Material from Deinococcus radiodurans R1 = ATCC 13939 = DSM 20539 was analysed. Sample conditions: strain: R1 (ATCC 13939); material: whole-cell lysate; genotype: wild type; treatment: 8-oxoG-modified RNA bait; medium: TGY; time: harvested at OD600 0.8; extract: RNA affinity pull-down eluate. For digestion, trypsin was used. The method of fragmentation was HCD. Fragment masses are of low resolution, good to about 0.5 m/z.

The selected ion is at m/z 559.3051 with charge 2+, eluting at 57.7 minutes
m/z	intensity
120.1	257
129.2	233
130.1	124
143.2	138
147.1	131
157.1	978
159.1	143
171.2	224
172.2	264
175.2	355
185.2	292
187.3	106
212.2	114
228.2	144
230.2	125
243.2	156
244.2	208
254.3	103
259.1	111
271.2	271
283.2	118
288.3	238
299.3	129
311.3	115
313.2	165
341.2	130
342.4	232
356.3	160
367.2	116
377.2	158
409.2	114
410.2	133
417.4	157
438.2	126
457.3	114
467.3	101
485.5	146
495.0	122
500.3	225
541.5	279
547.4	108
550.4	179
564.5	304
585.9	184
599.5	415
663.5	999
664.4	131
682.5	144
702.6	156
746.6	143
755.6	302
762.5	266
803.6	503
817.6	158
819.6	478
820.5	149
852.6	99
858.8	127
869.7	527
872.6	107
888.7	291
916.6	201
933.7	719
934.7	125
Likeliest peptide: ALNGVVM[+15.9949]ELR, very strong, 99%
Modified residues: oxidation on M7 | Molecular formula: C47H84N14O15S | Calculated mass: 1116.5961 Da | Backbone bonds with an ion: 8 of 9 | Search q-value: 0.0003 | Source protein: Malate dehydrogenase (mdh, Q9RXI8) | Protein positions: 51-60 | Measured neutral mass: 1116.596 Da | Order taken from the database: A1-L2
What each peak is:
120.1	257	unknown
129.2	233	unknown
130.1	124	unknown
143.2	138	unknown
147.1	131	unknown
157.1	978	a2
159.1	143	unknown
171.2	224	unknown
172.2	264	unknown
175.2	355	y1
185.2	292	b2
187.3	106	unknown
212.2	114	unknown
228.2	144	unknown
230.2	125	unknown
243.2	156	unknown
244.2	208	unknown
254.3	103	unknown
259.1	111	unknown
271.2	271	a3 or y2-NH3
283.2	118	unknown
288.3	238	y2
299.3	129	b3
311.3	115	unknown
313.2	165	unknown
341.2	130	unknown
342.4	232	unknown
356.3	160	b4
367.2	116	unknown
377.2	158	unknown
409.2	114	unknown
410.2	133	unknown
417.4	157	y3
438.2	126	unknown
457.3	114	unknown
467.3	101	unknown
485.5	146	unknown
495.0	122	unknown
500.3	225	unknown
541.5	279	unknown
547.4	108	unknown
550.4	179	precursor-H2O(2+)
564.5	304	y4
585.9	184	unknown
599.5	415	unknown
663.5	999	y5
664.4	131	y5+i
682.5	144	unknown
702.6	156	unknown
746.6	143	unknown
755.6	302	unknown
762.5	266	y6
803.6	503	unknown
817.6	158	unknown
819.6	478	y7
820.5	149	y7+i
852.6	99	unknown
858.8	127	unknown
869.7	527	unknown
872.6	107	unknown
888.7	291	unknown
916.6	201	y8-NH3
933.7	719	y8
934.7	125	y8+i